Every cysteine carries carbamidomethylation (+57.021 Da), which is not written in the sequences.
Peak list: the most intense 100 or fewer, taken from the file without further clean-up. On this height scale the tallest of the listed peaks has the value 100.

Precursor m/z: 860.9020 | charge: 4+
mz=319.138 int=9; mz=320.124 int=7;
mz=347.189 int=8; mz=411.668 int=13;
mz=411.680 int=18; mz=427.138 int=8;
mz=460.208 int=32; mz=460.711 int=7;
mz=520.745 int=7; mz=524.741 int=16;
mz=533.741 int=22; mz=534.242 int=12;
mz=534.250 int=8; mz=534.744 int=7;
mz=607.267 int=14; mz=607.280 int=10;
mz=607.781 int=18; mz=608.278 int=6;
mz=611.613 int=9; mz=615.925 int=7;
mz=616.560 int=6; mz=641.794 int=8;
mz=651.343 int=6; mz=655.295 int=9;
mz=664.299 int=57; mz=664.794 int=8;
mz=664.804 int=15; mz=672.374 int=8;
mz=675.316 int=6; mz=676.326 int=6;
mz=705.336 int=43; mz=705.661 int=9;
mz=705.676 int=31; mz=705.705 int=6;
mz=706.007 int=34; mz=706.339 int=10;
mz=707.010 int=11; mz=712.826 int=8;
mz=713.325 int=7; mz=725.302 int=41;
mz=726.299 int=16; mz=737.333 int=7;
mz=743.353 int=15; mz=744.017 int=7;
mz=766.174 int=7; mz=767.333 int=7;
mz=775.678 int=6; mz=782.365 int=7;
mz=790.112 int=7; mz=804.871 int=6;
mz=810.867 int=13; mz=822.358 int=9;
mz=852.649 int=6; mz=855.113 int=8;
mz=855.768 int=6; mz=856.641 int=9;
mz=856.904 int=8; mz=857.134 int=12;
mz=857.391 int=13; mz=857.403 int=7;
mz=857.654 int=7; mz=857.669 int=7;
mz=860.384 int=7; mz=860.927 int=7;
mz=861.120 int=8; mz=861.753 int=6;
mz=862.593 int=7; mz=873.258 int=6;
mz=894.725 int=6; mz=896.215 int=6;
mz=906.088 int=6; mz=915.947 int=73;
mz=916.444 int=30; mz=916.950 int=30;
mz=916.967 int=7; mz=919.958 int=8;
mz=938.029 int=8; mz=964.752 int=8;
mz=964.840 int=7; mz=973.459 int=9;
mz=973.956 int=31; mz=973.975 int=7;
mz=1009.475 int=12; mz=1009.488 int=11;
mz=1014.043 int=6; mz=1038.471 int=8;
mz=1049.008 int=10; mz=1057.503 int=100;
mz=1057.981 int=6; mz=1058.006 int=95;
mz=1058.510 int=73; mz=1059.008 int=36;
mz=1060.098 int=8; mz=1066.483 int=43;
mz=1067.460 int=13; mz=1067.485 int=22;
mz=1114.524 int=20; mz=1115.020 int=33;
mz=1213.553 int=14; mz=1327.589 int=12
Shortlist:
  GQIHCEPPFFNPADPLNFEAGDQALNHYNK (fairly high)
Chemical formula: C154H218N42O47S | Monoisotopic mass: 3439.5680 Da | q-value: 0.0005 | Source protein: UBC core domain-containing protein (NEF87_003384, A0ABY6HXC4) | Protein's organism: Candidatus Lokiarchaeum | Neutral mass: 3439.579 Da
Marked peaks:
- y5, 675.316
- y14^2, 810.867
- y16^2, 915.947
- y17^2, 973.459
- y19^2, 1057.503
- y19^3, 705.336
- y20^2, 1114.524
- y20^3, 743.353
- y24^3, 906.088
- b6, 725.302
- b7, 822.358
- b7^2, 411.680
- b8^2, 460.208
- b9, 1066.483
- b9^2, 533.741
- b10, 1213.553
- b10^2, 607.280
- b11, 1327.589
- b11^2, 664.299
- b12^2, 712.826
- b9-18^2, 524.741
- b11-18^2, 655.295
- parent-17^4, 856.641
- internal-HCE, 427.138
- b8^2 isotope, 460.711
- b9^2 isotope, 534.242
- b9^2 2nd isotope, 534.744
- b11^2 isotope, 664.804
- y19^3 isotope, 705.676
- y19^3 2nd isotope, 706.007
- y19^3 3rd isotope, 706.339
- b12^2 isotope, 713.325
- b6 isotope, 726.299
- y16^2 isotope, 916.444
- y16^2 2nd isotope, 916.950
- y19^2 isotope, 1058.006
- y19^2 2nd isotope, 1058.510
- y19^2 3rd isotope, 1059.008
- b9 isotope, 1067.485
- y20^2 isotope, 1115.020

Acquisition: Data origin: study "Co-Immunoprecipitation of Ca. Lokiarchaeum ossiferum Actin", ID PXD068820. Taxonomy: Candidatus Lokiarchaeum ossiferum. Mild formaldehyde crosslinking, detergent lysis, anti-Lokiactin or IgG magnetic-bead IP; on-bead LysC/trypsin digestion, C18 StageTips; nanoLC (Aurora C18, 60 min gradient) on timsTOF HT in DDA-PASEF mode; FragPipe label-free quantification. The digest was prepared with trypsin. The data come from timsTOF HT.